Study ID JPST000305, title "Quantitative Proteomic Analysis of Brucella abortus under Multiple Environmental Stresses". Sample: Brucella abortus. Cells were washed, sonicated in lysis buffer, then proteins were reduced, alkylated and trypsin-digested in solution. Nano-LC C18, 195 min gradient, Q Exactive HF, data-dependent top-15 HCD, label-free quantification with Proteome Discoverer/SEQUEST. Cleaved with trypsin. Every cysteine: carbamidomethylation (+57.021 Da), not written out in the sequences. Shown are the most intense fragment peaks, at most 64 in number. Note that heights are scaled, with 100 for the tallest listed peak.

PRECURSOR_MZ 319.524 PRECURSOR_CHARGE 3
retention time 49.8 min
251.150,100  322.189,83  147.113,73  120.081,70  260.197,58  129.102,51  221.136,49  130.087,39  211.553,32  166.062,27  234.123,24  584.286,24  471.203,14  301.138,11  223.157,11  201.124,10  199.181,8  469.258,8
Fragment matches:
- b2, 251.150
- b3, 322.189
- y1, 147.113
- F immonium, 120.081
- y2, 260.197
- y1-H2O, 129.102
- y1-NH3, 130.087
- b5, 584.286
- HAFD internal, 471.203
- a2, 223.157
- b4, 469.258
Likeliest peptide: LHAFDLLK - near certain, 99%
Calculated monoisotopic mass: 955.5491 Da; Share of listed intensity explained: 77%; Bond coverage: 6 of 7; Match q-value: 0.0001; Protein match: beta-N-acetylhexosaminidase (BruAb1_0891, Q57DM8); Residues: 110-117; Stretches of unproven order: L1-H2